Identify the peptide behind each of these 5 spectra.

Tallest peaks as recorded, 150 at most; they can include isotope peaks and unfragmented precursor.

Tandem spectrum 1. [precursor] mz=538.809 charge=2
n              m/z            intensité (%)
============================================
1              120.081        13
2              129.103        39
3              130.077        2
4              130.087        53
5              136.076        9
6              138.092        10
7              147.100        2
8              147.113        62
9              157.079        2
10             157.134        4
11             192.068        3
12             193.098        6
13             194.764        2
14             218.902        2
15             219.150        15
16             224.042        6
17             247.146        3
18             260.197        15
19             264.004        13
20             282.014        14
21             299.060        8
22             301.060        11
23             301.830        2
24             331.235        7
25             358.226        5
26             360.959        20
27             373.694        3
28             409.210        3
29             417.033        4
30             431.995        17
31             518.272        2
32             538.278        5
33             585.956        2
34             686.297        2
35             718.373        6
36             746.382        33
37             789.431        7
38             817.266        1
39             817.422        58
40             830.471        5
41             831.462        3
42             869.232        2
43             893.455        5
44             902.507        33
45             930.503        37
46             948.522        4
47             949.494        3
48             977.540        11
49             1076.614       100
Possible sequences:
- VFDRVEALK	near certain, 99%
Calculated mass: 1075.6026 Da
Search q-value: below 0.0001
Assigned peaks: imm(F) at 120.08, y1-H2O at 129.10, y1-NH3 at 130.09, y1 at 147.11, a2 at 219.15, b2 at 247.15, y2 at 260.20, y3 at 331.24, y6++ at 358.23, b6++ at 373.69, b7++ at 409.21, b4 at 518.27, b6 at 746.38, b7 at 817.42, y7 at 830.47, a8 at 902.51, b8 at 930.50, y8 at 977.54, parent at 1076.61

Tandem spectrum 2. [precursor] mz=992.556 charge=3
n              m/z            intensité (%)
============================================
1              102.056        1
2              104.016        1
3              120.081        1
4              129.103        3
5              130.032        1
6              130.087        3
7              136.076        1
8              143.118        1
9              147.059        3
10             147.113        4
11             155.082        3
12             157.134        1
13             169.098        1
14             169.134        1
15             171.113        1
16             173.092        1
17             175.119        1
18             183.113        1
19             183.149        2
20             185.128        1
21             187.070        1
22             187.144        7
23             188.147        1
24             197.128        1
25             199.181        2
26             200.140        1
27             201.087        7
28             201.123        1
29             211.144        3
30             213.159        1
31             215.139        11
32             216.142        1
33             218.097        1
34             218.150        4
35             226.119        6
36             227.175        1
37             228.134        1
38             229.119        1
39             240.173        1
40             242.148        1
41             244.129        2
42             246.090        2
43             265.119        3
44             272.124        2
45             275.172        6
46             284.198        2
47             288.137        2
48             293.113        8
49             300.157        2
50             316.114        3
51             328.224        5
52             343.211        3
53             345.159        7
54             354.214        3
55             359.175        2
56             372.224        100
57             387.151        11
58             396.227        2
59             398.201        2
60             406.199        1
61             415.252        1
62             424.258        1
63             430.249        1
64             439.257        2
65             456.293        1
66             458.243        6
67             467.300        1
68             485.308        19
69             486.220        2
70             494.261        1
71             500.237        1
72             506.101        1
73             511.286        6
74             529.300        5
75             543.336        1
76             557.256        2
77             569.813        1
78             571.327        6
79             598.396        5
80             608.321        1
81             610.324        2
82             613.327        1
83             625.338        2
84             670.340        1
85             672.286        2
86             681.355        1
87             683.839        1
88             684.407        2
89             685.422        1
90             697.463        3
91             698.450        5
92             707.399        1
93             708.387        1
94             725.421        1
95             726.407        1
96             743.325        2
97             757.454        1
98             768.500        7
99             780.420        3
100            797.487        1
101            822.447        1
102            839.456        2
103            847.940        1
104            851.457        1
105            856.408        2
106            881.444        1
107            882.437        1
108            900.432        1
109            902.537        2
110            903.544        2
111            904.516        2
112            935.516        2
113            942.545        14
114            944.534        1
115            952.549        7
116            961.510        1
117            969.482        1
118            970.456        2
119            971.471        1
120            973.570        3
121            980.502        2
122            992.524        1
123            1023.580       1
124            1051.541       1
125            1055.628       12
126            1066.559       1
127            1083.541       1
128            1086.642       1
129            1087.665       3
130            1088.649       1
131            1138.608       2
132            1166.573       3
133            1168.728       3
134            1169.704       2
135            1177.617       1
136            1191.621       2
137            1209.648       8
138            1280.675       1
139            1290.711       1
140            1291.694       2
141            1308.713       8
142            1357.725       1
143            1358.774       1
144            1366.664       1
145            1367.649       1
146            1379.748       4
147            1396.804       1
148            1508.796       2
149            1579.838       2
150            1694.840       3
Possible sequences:
- TLISNPVNIADAVAEADLLIC[+71.0371]AVLIPGAK	very likely, 90%
Assigned peaks: imm(E) at 102.06, y1-H2O at 129.10, y1-NH3 at 130.09, internal-AV-CO at 143.12, y1 at 147.11, internal-PG at 155.08, internal-IA-CO at 157.13, internal-AV at 171.11, internal-AE-CO at 173.09, internal-IP-CO at 183.15, internal-IA at 185.13, internal-AD at 187.07, a2 at 187.14, a2 iso1 at 188.15, b2-H2O at 197.13, internal-LI-CO at 199.18, y2-H2O at 200.14, internal-AE at 201.09, y2-NH3 at 201.12, internal-IP at 211.14, internal-VL at 213.16, b2 at 215.14, b2 iso1 at 216.14, internal-C[+71.0371]A-CO at 218.10, y2 at 218.15, internal-PGA at 226.12, internal-LI at 227.18, internal-NI at 228.13, internal-DL at 229.12, internal-AVA at 242.15, internal-C[+71.0371]A at 246.09, internal-AEA at 272.12, y3 at 275.17, internal-AVL at 284.20, internal-IC[+71.0371] at 288.14, internal-IAD at 300.16, internal-EAD at 316.11, b3 at 328.22, internal-C[+71.0371]AV at 345.16, y4-H2O at 354.21, internal-IC[+71.0371]A at 359.18, y4 at 372.22, internal-AEAD at 387.15, internal-SNPV at 398.20, b4 at 415.25, internal-PVNI at 424.26, internal-IC[+71.0371]AV at 458.24, y5 at 485.31, b5-H2O at 511.29, b5 at 529.30, y6 at 598.40, internal-PVNIAD at 610.32, y7 at 697.46, b7-H2O at 707.40, b7-NH3 at 708.39, b7 at 725.42, y8 at 768.50, b8-NH3 at 822.45, b8 at 839.46, b9-NH3 at 935.52, y9 at 942.55, b9 at 952.55, b10 at 1023.58, y10 at 1055.63, b11 at 1138.61, y11 at 1168.73, b12-H2O at 1191.62, b12 at 1209.65, b13-H2O at 1290.71, b13-NH3 at 1291.69, b13 at 1308.71, b14 at 1379.75, y13 at 1396.80, b15 at 1508.80, b16 at 1579.84, b17 at 1694.84

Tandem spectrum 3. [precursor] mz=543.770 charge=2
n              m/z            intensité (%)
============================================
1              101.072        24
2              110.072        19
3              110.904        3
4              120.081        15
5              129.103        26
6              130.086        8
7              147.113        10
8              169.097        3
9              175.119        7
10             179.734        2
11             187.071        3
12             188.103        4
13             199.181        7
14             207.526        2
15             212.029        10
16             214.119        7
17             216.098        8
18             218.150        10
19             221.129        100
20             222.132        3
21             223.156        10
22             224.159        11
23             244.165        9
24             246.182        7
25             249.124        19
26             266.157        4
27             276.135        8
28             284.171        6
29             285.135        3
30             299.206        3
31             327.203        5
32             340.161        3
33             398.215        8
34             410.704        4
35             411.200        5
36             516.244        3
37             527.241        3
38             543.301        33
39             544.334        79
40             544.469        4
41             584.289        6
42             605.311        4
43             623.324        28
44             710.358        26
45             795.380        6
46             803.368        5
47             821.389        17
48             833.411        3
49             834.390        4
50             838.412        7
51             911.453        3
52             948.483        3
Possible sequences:
- TFQSPQNHK	near certain, 99%
Calculated mass: 1085.5254 Da
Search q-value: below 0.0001
Assigned peaks: imm(Q) at 101.07, imm(H) at 110.07, imm(F) at 120.08, y1-H2O at 129.10, y1-NH3 at 130.09, y1 at 147.11, internal-QS-CO at 188.10, internal-QS at 216.10, a2 at 221.13, a2 iso1 at 222.13, b2 at 249.12, internal-FQ at 276.14, y2 at 284.17, internal-PQN at 340.16, y3 at 398.22, y7-H2O++ at 410.70, y7-NH3++ at 411.20, y5 at 623.32, y6 at 710.36, b7 at 803.37, y7-NH3 at 821.39, y7 at 838.41

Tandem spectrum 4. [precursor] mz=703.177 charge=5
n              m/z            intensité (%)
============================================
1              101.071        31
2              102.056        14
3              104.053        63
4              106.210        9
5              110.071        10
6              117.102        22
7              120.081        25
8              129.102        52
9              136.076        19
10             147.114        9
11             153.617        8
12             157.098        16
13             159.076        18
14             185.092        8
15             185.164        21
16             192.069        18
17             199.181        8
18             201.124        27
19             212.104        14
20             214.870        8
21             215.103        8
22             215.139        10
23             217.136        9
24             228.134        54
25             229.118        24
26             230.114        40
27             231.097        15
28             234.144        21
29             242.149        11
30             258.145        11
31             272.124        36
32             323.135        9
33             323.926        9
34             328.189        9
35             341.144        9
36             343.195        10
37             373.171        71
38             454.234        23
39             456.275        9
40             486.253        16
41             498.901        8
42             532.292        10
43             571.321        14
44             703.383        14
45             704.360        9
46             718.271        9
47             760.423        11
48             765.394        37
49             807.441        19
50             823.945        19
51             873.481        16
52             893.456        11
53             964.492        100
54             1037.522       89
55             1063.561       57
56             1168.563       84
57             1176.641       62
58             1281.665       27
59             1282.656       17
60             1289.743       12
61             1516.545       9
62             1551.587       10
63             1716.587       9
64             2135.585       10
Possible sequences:
- VQVEHTITEMITGVDIVQTQILVAQGHSLHSK	near certain, 99%
Calculated mass: 3510.8505 Da
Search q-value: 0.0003
Assigned peaks: imm(Q) at 101.07, imm(E) at 102.06, imm(M) at 104.05, imm(H) at 110.07, y1-H2O at 129.10, y1 at 147.11, internal-GV at 157.10, internal-TG at 159.08, internal-SL at 201.12, internal-QT-H2O at 212.10, internal-VD at 215.10, internal-TI at 215.14, b2 at 228.13, internal-VE at 229.12, internal-QT at 230.11, internal-TE at 231.10, y2 at 234.14, internal-QI at 242.15, internal-TGV at 258.15, internal-GVD at 272.12, internal-TQI at 343.20, internal-TGVD at 373.17, y10++ at 532.29, y5 at 571.32, y7 at 765.39, b7 at 807.44, y15++ at 823.95, y16++ at 873.48, y8 at 893.46, y9 at 964.49, b9 at 1037.52, y10 at 1063.56, b10 at 1168.56, y11 at 1176.64, b11 at 1281.67, y12 at 1289.74

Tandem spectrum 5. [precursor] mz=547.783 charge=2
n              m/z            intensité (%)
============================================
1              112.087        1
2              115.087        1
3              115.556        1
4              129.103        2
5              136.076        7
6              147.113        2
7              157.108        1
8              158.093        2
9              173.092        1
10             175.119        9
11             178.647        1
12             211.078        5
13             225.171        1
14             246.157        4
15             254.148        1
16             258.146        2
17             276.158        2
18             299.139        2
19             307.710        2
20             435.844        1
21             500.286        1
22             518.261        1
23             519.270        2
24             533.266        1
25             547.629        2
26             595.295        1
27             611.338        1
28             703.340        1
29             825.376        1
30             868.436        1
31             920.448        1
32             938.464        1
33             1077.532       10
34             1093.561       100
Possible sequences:
- RITEYQER	very likely, 90%
Calculated mass: 1093.5516 Da
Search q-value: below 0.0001
Assigned peaks: imm(R-NH3) at 112.09, imm(Y) at 136.08, y1-H2O at 157.11, y1-NH3 at 158.09, y1 at 175.12, b4 at 500.29, y4 at 595.30, y6 at 825.38, b7 at 920.45, y7 at 938.46

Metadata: Source organism: Bacillus subtilis subsp. subtilis str. 168. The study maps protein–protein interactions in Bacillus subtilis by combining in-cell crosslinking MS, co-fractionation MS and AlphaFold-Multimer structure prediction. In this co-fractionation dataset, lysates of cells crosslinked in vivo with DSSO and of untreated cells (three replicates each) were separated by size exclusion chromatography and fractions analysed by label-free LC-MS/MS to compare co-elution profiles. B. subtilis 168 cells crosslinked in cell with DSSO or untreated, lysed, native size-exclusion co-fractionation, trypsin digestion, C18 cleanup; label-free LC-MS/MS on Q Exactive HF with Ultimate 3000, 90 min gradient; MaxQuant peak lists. The enzyme used for digestion was trypsin.